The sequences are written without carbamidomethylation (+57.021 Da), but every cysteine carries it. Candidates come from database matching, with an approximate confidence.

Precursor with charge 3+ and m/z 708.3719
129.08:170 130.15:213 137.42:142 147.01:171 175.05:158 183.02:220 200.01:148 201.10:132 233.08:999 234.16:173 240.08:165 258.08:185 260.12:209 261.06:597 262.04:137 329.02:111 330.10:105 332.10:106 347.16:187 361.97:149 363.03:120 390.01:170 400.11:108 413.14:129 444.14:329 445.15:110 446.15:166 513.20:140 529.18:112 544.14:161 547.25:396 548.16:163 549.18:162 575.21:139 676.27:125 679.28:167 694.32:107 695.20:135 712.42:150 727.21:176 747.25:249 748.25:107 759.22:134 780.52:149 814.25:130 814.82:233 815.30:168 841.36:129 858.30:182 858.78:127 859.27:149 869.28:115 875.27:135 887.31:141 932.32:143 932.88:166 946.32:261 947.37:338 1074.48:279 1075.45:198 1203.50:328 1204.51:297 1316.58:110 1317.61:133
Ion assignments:
y1: 147.01
y2: 260.12
y4: 446.15
y5: 547.25
y6: 676.27
y7: 747.25
y8: 875.27
y9: 946.32
y10: 1074.48
y11: 1203.50
y12: 1316.58
y13^2: 694.32
b2: 261.06
b17^2: 932.88
a2: 233.08
y8-NH3 or y16^2: 858.30
y5 M+1: 548.16
y7 M+1: 748.25
y10 M+1: 1075.45
y11 M+1: 1204.51
Peptide call: FLFAQEAIEKAQAETGEIK (0.99)
Molecular formula: C96H151N23O31; Calculated mass: 2122.0946 Da; Matched intensity: 43%; Bond coverage: 13 of 18; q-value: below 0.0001; Measured neutral mass: 2122.094 Da; Residues the ladder does not order: F1-L2, F3-E6, G16-E17

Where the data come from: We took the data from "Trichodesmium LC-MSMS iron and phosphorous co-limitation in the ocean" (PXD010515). Organism(s): Trichodesmium erythraeum IMS101. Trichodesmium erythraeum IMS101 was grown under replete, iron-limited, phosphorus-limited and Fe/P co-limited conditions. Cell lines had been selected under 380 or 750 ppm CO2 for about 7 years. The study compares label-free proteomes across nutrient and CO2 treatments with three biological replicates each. Sample details: strain: IMS101. Peptides were produced with trypsin as the protease. These spectra were measured on Orbitrap Fusion. Fragments were measured at unit resolution, so match them within 0.5 m/z.